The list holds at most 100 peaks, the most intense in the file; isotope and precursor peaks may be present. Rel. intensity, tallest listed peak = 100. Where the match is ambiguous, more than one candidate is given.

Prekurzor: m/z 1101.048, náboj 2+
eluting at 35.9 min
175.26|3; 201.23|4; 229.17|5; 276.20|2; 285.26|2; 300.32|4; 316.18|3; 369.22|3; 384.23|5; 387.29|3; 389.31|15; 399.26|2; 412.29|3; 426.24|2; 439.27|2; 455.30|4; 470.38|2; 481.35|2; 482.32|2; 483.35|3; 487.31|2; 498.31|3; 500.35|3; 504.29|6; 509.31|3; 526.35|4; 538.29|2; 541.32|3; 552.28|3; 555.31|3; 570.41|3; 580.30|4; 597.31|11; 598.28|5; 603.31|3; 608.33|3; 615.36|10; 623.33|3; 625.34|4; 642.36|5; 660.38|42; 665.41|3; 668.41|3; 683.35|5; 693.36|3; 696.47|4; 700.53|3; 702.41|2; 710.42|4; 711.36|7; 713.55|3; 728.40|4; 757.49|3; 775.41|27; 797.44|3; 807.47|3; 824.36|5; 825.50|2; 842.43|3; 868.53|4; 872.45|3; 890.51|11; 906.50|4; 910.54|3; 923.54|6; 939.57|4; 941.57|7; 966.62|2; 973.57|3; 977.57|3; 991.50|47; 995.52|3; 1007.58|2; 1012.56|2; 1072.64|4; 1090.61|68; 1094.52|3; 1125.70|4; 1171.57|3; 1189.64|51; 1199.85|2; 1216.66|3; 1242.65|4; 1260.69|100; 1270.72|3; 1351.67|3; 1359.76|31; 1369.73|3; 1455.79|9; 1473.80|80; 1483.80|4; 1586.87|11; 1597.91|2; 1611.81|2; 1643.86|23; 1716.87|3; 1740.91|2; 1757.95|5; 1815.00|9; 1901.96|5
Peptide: DLASGNGINVAVVTDDGVDITR
P(correct): 0.90
Elemental formula: C91H153N27O36
Calculated mass: 2200.0972 Da
Bonds covered: 20 of 21
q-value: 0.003
Neutral mass: 2200.081 Da
Order not fixed by the main ion series: D1-L2
Peak annotations:
175.26: y1
201.23: a2
229.17: b2
276.20: y2
300.32: b3
369.22: b4-H2O
387.29: b4
389.31: y3
426.24: b5-H2O
487.31: y4-NH3
504.29: y4
541.32: b6-NH3
597.31: b7-H2O
603.31: y5
615.36: b7
642.36: y6-H2O
660.38: y6
710.42: b8-H2O
711.36: b8-NH3
728.40: b8
757.49: y7-H2O
775.41: y7
824.36: b9-H2O
842.43: b9
872.45: y8-H2O
890.51: y8
923.54: b10-H2O
941.57: b10
973.57: y9-H2O
991.50: y9
995.52: b11-NH3
1012.56: b11
1072.64: y10-H2O
1090.61: y10
1094.52: b12-NH3
1171.57: y11-H2O
1189.64: y11
1242.65: y12-H2O
1260.69: y12
1359.76: y13
1455.79: y14-H2O
1473.80: y14
1586.87: y15
1643.86: y16
1740.91: y17-NH3
1757.95: y17
1815.00: y18
1901.96: y19

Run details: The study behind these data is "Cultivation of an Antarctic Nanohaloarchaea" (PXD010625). Sample details: run type: fraction series; organism: Candidatus Nanohaloarchaeum antarcticus with Halorubrum lacusprofundi (enrichment co-culture); material: cells (whole cell protein extract); extract: SDS-PAGE gel slice, in-gel trypsin digest; fraction: gel slice below 52 kDa. Protein cleavage by trypsin. The experiment used Orbitrap Fusion Lumos as its mass spectrometer. Expect fragment mass errors of up to 0.5 m/z.